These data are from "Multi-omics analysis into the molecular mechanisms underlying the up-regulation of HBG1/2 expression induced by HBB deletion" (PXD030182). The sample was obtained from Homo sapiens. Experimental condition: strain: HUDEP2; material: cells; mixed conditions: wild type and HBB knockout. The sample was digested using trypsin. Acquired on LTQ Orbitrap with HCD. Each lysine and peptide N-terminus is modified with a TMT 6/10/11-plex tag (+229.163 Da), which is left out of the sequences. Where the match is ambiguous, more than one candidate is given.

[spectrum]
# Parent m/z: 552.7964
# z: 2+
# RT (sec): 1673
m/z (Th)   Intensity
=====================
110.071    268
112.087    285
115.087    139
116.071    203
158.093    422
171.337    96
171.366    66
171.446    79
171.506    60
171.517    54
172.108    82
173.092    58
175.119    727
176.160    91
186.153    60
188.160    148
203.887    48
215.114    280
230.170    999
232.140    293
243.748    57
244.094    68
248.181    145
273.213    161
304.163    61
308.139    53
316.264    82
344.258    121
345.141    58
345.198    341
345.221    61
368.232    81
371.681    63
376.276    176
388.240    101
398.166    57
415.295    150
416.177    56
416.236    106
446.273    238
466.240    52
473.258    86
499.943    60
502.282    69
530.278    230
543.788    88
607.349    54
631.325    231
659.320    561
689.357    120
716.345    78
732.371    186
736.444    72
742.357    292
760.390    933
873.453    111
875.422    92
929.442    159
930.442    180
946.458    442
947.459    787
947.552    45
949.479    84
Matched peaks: 230.170 [intact tag] | 760.390 [y8+] | 175.119 [y1+] | 659.320 [b5+] | 158.093 [y1-NH3+] | 345.198 [b1+] | 232.140 [y2+] | 742.357 [b6-H2O+] | 112.087 [immonium R-NH3] | 215.114 [y2-NH3+] | 446.273 [y4+] | 631.325 [a5+] | 530.278 [b4+] | 689.357 [y7+] | 873.453 [b7+] | 416.236 [b2+] | 388.240 [a2+] | 543.788 [precursor-H2O++] | 473.258 [b3+] | 502.282 [a4+] | 244.094 [internal GGE] | 345.141 [internal GGET]
Sequences that fit:
1. DAGGETLGR: almost certain
PTMs: only the fixed ones | Precursor error: +0.8 ppm | Cleavages seen: 7 of 8 | Neutral mass: 1103.578 Da | Order not fixed by the main ion series: T6-L7